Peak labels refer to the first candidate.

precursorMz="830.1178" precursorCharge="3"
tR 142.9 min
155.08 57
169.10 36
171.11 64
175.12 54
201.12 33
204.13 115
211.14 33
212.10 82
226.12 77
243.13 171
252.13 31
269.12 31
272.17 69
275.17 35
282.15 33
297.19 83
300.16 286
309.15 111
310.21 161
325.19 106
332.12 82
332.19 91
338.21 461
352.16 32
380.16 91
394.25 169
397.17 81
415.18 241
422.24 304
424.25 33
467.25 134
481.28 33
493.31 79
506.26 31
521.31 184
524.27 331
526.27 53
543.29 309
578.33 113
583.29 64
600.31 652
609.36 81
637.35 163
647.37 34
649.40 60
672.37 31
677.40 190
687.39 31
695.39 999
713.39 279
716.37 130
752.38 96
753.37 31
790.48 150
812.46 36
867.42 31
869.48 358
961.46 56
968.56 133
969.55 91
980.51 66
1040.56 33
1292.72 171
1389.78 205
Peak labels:
* 204.13 = y2 +GK
* 275.17 = y3 +A
* 332.19 = y4 +G
* 543.29 = y6 +PN
* 600.31 = y7 +G
* 713.39 = y8 +I
* 812.46 = y9 +V
* 869.48 = y10 +G
* 968.56 = y11 +V
* 1292.72 = y15
* 1389.78 = y16 +P
* 695.39 = y16++
* 338.21 = b3 +[-17.0265]-QLI
* 467.25 = b4 +E
* 524.27 = b5 +G
* 637.35 = b6 +L
* 752.38 = b7 +D
* 583.29 = y7-NH3
* 506.26 = b5-H2O
* 310.21 = a3
* 609.36 = a6
* 155.08 = int(PG)
* 171.11 = int(GL)
* 201.12 = int(SL)
* 211.14 = int(LP)
* 212.10 = int(PN)
* 243.13 = int(IE)
* 252.13 = int(PPG)
* 269.12 = int(GPN)
* 282.15 = int(IEG-H2O)
* 300.16 = int(IEG)
* 309.15 = int(PPGG)
* 325.19 = int(PGGI)
* 415.18 = int(EGLD)
* 422.24 = int(PPGGI)
* 424.25 = int(PGGIV)
* 481.28 = int(PGGIVG)
* 521.31 = int(PPGGIV)
Assignment: [-17.0265]-QLIEGLDFSLPPGGIVGVIGPNGAGK
Probability correct: 0.99
Chemical formula: C114H182N28O34; Share of listed intensity explained: 78%; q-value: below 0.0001; Source protein: Energy-dependent translational throttle protein EttA (ettA, Q5LW96); Protein's organism: Ruegeria pomeroyi; Measured neutral mass: 2487.332 Da; Order not fixed by the main ion series: Q1-I3, F8-L10, P12-I15, P21-N22, G25-K26

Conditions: Species listed for the study: Alteromonas macleodii and Ruegeria pomeroyi DSS-3. Experimental condition: strain: DSS-3; material: cells; medium: acetate. Protease for the digest: trypsin. Spectra were acquired on Orbitrap Fusion.